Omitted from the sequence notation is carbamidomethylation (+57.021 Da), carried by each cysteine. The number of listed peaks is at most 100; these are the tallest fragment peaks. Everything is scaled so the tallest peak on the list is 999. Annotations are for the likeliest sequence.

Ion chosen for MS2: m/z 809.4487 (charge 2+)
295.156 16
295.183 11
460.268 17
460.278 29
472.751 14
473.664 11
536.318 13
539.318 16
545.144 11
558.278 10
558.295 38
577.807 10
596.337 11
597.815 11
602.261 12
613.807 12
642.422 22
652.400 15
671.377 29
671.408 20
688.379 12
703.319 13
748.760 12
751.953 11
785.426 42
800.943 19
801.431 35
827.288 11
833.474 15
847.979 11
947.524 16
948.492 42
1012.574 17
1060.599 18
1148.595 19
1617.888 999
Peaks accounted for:
558.295	y6
671.377	y7
785.426	y8
948.492	y9
1148.595	y11
751.953	y14^2
833.474	b7
947.524	b8
1060.599	b9
539.318	b5-18
652.400	b6-18
800.943	parent-17^2
1617.888	parent
Top candidate: DKIISLYNIGPAASR (prob. 90%)
Chemical formula: C72H120N20O22
Precursor error: -3.6 ppm
Matched intensity: 79%
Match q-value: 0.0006
Specificity: one end was not made by the enzyme
Order not shown by the fragments: K2-I4, S5-L6, G10-R15

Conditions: Enzymatic digestion was performed using trypsin. Note that the data were acquired on timsTOF Pro with CID fragmentation.